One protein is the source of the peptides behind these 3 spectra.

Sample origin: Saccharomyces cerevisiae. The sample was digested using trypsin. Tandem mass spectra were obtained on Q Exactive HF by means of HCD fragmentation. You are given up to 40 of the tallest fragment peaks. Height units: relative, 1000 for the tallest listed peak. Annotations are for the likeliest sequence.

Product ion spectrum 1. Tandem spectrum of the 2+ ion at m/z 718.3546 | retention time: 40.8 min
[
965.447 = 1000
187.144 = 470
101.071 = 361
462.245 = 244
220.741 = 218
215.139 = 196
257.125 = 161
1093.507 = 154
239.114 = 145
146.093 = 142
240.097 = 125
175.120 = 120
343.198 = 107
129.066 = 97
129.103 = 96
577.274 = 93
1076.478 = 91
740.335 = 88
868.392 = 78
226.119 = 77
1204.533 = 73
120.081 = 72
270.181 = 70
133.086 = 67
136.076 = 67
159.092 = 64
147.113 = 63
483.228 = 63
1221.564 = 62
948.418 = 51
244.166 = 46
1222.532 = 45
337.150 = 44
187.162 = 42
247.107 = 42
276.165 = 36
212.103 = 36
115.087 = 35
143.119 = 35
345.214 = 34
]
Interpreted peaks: 101.071 Imm-Q | 136.076 Imm-Y | 159.092 Imm-W | 175.120 y1+ | 187.144 a2+ | 215.139 b2+ | 226.119 int QP | 257.125 int QQ | 276.165 y2+ | 343.198 b3+ | 462.245 y3+ | 483.228 y7++ | 577.274 y4+ | 740.335 y5+ | 868.392 y6+ | 948.418 y7-NH3+ | 965.447 y7+ | 1076.478 y8-NH3+ | 1093.507 y8+ | 1204.533 y9-NH3+ | 1221.564 y9+
Ranked matches:
  TLQQPQYDWTR: 0.99

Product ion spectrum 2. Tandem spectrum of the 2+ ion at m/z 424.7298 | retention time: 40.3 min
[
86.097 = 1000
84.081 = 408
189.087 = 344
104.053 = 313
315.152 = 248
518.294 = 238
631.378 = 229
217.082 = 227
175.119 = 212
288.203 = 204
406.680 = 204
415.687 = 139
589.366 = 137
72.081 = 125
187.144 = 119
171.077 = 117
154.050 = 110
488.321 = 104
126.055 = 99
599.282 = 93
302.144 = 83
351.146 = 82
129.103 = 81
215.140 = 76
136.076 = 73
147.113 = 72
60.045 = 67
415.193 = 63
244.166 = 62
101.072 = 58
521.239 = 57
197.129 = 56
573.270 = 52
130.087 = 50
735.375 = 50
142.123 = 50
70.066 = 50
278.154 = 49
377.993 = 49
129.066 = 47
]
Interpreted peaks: 84.081 Imm-K-NH3 | 86.097 Imm-L/I | 101.072 Imm-Q | 104.053 Imm-M | 129.103 y1-H2O+ | 130.087 y1-NH3+ | 147.113 y1+ | 187.144 a2+ | 197.129 b2-H2O+ | 215.140 b2+ | 278.154 y2+ | 521.239 y4+ | 735.375 y6+
Ranked matches:
  ITIDQMK: 0.99

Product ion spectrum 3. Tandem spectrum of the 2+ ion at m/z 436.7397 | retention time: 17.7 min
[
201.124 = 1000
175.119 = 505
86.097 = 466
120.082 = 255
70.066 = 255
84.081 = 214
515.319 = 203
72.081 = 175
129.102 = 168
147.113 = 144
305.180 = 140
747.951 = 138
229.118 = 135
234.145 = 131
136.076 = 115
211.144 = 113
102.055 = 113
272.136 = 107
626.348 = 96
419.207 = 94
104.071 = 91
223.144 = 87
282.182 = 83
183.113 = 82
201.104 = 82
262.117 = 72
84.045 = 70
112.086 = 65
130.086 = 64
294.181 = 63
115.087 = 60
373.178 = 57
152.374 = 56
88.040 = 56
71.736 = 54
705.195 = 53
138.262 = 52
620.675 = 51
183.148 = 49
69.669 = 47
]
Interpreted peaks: 70.066 Imm-P | 84.045 Imm-E-H2O | 84.081 Imm-K-NH3 | 86.097 Imm-L/I | 88.040 a1+ | 102.055 Imm-E | 129.102 y1-H2O+ | 130.086 y1-NH3+ | 147.113 y1+ | 183.148 int PL-CO | 201.124 a2+ | 211.144 int PL | 229.118 b2+ | 234.145 y2+ | 282.182 int PLA | 305.180 y3+ | 515.319 y5+ | 626.348 y6-H2O+
Ranked matches:
  DLEPLASK: 0.98

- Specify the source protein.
  NEDD8-activating enzyme E1 regulatory subunit (ULA1, Q12059).

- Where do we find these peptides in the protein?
  DLEPLASK (71-78), TLQQPQYDWTR (90-100), ITIDQMK (217-223).

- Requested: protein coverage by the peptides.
  Coverage = 26/462 residues = 6%.